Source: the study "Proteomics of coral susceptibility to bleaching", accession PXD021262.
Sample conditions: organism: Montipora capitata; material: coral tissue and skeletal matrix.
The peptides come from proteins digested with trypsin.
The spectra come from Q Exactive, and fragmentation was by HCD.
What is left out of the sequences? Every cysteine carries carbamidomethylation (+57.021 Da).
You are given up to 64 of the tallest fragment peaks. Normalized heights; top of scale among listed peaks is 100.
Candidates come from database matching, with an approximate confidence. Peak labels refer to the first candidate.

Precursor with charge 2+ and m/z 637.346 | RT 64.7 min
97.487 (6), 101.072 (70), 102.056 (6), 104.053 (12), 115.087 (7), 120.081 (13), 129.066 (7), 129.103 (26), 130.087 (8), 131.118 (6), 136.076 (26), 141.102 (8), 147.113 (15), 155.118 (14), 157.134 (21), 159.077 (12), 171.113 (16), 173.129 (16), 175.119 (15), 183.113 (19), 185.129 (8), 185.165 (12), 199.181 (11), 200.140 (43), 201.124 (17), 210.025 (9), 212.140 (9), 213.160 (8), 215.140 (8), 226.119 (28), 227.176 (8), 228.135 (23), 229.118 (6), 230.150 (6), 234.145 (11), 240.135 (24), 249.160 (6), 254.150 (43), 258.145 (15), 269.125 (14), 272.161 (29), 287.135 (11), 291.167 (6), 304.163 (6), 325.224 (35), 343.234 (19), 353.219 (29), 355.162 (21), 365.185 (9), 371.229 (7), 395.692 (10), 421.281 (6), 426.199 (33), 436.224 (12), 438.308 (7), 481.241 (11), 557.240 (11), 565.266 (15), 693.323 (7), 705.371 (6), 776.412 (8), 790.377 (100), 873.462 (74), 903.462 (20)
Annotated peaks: 147.113 = y(1) +K, 234.145 = y(2) +S, 365.185 = y(3) +M, 436.224 = y(4) +A, 565.266 = y(5) +E, 693.323 = y(6) +Q, 790.377 = y(7) +P, 395.692 = y(7)²⁺, 903.462 = y(8) +I, 171.113 = b(2) +LG, 272.161 = b(3) +T, 371.229 = b(4) +V, 129.103 = y(1)-H2O, 130.087 = y(1)-NH3, 254.150 = b(3)-H2O, 353.219 = b(4)-H2O, 343.234 = a(4), 240.135 = GTV-H2O internal, 258.145 = GTV internal, 355.162 = PQE internal, 426.199 = PQEA internal, 557.240 = PQEAM internal, 101.072 = imm(Q), 102.056 = imm(E), 104.053 = imm(M)
Best candidate: LGTVIPQEAMSK (confident)
Mods: none
Formula: C55H96N14O18S
Share of listed intensity explained: 51%
Observed mass: 1272.677 Da